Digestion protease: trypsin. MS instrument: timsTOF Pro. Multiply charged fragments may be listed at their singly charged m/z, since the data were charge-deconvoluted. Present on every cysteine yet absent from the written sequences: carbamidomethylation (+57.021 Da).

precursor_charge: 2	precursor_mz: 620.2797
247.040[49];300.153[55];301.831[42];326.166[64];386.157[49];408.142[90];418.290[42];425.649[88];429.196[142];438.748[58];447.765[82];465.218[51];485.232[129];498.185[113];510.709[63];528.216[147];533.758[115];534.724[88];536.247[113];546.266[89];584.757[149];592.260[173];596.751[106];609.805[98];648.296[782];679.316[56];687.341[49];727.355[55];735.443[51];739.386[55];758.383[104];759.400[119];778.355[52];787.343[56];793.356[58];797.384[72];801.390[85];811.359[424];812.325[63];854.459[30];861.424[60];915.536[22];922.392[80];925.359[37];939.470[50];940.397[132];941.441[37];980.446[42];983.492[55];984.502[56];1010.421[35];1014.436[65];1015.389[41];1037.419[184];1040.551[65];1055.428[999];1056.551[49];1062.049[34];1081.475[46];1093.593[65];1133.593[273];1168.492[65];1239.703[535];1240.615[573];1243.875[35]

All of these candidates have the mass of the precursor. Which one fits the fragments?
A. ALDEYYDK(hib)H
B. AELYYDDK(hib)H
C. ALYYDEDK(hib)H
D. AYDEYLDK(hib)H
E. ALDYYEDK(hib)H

ALDEYYDK(hib)H, option A. The b and y ions that match come to 10 for A, 2 for B, 4 for C, 2 for D and 6 for E.

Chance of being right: 90%
Identified fragments: 485.232 (y3) | 648.296 (y4) | 811.359 (y5) | 940.397 (y6) | 1055.428 (y7) | 528.216 (y7++) | 584.757 (y8++) | 300.153 (b3) | 429.196 (b4) | 592.260 (b5) | 793.356 (y5-H2O) | 922.392 (y6-H2O) | 1037.419 (y7-H2O)